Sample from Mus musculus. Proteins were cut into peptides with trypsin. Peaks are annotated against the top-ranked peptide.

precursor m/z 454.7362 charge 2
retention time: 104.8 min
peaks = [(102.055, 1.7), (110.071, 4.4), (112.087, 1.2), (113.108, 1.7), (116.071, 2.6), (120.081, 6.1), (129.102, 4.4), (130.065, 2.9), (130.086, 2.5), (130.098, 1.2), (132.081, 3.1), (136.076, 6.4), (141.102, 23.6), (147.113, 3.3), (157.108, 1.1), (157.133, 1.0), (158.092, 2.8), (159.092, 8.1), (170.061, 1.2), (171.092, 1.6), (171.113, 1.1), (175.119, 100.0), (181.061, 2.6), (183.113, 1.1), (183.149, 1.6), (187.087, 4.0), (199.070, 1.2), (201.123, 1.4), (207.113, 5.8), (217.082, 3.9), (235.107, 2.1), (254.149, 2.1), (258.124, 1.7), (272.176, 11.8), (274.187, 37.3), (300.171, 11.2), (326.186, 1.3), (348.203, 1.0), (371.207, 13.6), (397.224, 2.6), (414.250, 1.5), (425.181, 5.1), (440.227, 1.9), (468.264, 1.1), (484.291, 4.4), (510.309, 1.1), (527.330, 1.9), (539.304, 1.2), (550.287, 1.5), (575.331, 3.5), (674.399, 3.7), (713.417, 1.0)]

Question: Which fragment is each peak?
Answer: 112.09 imm R-17, 157.11 y1-18, 158.09 y1-17, 159.09 imm W, 175.12 y1, 258.12 int WA, 272.18 a2, 274.19 y2, 300.17 b2, 371.21 b3, 425.18 y3, 484.29 b4

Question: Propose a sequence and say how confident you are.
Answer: IWAIC(+47.98)VR
Posterior probability: 0.90

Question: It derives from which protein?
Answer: Carnitine O-palmitoyltransferase 1, muscle isoform (Cpt1b, Q924X2), residues 151 to 157.